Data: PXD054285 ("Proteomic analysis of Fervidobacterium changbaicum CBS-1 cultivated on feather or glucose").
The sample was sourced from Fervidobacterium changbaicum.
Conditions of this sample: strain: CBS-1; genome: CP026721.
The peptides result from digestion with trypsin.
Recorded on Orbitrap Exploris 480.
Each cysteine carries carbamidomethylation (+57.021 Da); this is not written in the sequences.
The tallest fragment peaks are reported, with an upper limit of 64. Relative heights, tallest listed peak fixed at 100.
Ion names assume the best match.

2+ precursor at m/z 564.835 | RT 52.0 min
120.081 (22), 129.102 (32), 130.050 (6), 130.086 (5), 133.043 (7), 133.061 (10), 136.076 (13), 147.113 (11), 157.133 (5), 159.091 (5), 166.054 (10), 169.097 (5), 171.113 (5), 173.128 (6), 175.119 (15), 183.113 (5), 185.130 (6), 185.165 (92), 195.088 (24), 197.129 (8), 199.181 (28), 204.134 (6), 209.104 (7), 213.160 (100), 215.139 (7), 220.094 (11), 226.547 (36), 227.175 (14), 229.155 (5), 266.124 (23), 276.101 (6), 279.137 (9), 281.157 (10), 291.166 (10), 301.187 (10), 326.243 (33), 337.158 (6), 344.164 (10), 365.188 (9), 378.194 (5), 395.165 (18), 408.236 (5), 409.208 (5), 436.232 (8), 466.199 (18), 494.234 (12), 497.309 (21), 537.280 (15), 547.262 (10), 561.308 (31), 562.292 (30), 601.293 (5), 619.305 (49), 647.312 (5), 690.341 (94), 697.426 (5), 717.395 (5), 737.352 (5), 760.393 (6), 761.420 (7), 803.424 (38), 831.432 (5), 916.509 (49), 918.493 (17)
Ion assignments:
147.113 → y1+ +K
204.134 → y2+ +G
291.166 → y3+ +S
378.194 → y4+ +S
619.305 → y7+ +GPS
690.341 → y8+ +A
803.424 → y9+ +I
916.509 → y10+ +L
213.160 → b2+ +LV
326.243 → b3+ +L
129.102 → y1-H2O+
130.086 → y1-NH3+
601.293 → y7-H2O+
337.158 → y8-NH3++
185.165 → a2+
199.181 → internal LI-CO
227.175 → internal LI
Match: LVLIAGPSSSGK - confident
Molecular formula: C50H89N13O16
Calculated monoisotopic mass: 1127.6550 Da
Matched intensity: 52%
Cleavages seen: 8 of 11
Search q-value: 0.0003
Protein match: AAA family ATPase (CBS1_00895, A0ABX5QPW9)
Position in protein: 293-304
Protein's organism: Fervidobacterium changbaicum
Observed mass: 1127.655 Da
Residues the ladder does not order: L1-V2, G6-S8